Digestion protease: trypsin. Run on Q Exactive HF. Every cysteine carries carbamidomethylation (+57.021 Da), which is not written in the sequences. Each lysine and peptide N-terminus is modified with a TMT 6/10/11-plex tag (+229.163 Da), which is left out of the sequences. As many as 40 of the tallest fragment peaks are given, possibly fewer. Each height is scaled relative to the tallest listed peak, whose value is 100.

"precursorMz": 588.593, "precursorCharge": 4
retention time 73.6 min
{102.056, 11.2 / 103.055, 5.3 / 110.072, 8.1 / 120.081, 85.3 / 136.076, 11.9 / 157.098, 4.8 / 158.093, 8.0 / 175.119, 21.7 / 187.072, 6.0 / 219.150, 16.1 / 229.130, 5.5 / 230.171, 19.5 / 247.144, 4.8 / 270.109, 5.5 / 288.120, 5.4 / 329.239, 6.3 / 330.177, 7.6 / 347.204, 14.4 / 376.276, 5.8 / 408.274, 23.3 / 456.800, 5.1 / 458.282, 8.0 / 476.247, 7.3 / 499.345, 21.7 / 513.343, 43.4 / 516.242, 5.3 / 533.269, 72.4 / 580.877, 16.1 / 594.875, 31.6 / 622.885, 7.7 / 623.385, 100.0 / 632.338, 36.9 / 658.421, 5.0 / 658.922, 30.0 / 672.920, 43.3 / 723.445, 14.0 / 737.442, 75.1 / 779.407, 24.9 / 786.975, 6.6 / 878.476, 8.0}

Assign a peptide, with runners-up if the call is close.
VEKPLYGVEVFVGETAR
Confidence: 99%
Close rivals: n/a

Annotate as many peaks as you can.
imm. E at 102.056 | imm. F at 120.081 | imm. Y at 136.076 | int GV at 157.098 | y(1)-NH3 at 158.093 | y(1) at 175.119 | int GE at 187.072 | int VF-CO at 219.150 | y(2)-NH3 at 229.130 | cleaved tag at 230.171 | int VF at 247.144 | int GET-H2O at 270.109 | int GET at 288.120 | b(1) at 329.239 | y(3)-NH3 at 330.177 | y(3) at 347.204 | b(3)^2 at 408.274 | b(4)^2 at 456.800 | b(2) at 458.282 | y(4) at 476.247 | b(5)^2 at 513.343 | y(5)-NH3 at 516.242 | y(5) at 533.269 | b(6)^2 at 594.875 | b(7)^2 at 623.385 | y(6) at 632.338 | b(8)^2 at 672.920 | b(9)^2 at 737.442 | y(7) at 779.407 | b(10)^2 at 786.975 | y(8) at 878.476

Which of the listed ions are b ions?
b1, b2, b3, b4, b5, b6, b7, b8, b9 and b10.